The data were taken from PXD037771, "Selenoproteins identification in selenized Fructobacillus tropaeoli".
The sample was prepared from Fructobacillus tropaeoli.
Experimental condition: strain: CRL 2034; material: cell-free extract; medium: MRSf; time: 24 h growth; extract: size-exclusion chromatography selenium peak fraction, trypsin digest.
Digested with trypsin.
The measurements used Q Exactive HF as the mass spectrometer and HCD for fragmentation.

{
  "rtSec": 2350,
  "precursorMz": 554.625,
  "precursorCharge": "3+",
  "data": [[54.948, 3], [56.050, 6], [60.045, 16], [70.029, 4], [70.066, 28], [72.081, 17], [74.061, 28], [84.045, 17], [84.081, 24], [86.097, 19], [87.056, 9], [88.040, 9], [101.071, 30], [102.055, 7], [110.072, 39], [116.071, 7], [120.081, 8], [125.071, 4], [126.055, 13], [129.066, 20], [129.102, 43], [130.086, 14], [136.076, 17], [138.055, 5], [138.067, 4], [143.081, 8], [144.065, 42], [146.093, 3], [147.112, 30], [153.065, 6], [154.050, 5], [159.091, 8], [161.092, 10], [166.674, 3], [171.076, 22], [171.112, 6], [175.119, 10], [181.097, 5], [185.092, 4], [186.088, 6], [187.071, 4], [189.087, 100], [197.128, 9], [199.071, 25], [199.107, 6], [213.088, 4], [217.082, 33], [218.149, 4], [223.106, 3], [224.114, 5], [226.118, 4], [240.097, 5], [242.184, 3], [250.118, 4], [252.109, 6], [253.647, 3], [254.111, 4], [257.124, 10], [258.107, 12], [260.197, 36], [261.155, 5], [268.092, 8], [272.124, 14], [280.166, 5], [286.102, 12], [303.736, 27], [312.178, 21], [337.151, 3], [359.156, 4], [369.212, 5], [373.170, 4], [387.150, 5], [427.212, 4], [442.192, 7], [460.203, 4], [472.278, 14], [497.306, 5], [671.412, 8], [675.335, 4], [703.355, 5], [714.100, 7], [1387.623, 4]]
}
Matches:
- DTSTSTTPTVAKPDLK, probability 0.90
PTMs: none; Calculated mass: 1660.8519 Da; Observed mass: 1660.853 Da; Residues the ladder does not order: D1-T2, S3-V10, A11-K12, P13-D14
Explained peaks:
60.05: immonium S
70.07: immonium P
72.08: immonium V
74.06: y1++
84.08: immonium K-NH3
86.10: immonium L/I
88.04: a1
129.10: y1-H2O
130.09: y1-NH3
147.11: y1
189.09: a2
199.07: b2-H2O
217.08: b2
242.18: y2-H2O
260.20: y2
286.10: b3-H2O
369.21: internal PTVA
387.15: b4-H2O
472.28: y4
497.31: internal PTVAK
671.41: y6